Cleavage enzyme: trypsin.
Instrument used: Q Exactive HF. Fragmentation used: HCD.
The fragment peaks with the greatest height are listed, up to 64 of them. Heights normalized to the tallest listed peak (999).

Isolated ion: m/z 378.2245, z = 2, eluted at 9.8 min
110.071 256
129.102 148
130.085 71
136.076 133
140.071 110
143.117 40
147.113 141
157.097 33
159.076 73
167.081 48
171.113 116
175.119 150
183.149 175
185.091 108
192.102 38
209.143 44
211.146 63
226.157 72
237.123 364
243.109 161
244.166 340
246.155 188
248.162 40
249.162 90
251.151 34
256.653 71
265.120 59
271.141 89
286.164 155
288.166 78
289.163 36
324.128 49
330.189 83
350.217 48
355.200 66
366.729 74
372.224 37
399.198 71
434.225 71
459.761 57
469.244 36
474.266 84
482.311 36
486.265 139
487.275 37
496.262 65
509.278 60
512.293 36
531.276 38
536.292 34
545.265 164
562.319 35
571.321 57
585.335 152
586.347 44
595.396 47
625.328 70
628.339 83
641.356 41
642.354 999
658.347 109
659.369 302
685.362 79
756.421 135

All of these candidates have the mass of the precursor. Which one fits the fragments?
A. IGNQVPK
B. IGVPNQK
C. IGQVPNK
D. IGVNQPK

D, IGVNQPK.

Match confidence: 99%
Annotated peaks: 642.354 -> y6, 244.166 -> y2, 585.335 -> y5, 129.102 -> y1-H2O, 147.113 -> y1, 486.265 -> y4, 171.113 -> b2, 271.141 -> internal GVN, 130.085 -> y1-NH3, 399.198 -> internal GVNQ, 625.328 -> y6-NH3, 355.200 -> y3-NH3, 143.117 -> a2, 372.224 -> y3, 469.244 -> y4-NH3